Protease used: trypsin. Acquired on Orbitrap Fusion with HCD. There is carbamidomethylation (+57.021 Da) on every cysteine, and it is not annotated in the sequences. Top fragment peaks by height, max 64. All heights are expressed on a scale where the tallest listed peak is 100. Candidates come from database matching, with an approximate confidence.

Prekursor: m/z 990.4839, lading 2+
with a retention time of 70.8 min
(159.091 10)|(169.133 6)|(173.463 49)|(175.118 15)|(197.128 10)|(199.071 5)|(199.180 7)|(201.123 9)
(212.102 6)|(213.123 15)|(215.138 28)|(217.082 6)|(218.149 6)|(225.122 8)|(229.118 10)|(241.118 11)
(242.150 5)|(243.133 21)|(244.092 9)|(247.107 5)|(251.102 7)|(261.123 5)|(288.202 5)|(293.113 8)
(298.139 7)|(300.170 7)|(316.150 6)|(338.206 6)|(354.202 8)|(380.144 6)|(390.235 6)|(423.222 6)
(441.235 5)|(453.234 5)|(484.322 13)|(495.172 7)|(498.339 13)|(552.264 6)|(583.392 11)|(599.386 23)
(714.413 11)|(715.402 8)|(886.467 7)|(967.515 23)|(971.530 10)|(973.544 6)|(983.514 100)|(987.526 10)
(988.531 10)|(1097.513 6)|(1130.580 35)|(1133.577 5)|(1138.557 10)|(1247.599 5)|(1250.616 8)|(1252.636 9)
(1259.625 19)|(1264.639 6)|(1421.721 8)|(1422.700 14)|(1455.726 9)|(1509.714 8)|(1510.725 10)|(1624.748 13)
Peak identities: 175.118 [y1 +R]; 288.202 [y2 +I]; 484.322 [y4 +PV]; 583.392 [y5 +V]; 967.515 [y9]; 1130.580 [y10 +Y]; 229.118 [b2 +DL]; 201.123 [a2]
Leading candidate: DLLTEYDYPGDDVPVIR
Reliability: 90%
Elemental formula: C89H134N20O31
Calculated monoisotopic mass: 1978.9524 Da
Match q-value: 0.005
Precursor neutral mass: 1978.953 Da
Stretches of unproven order: D1-L2, L3-D7, P9-D12, P14-V15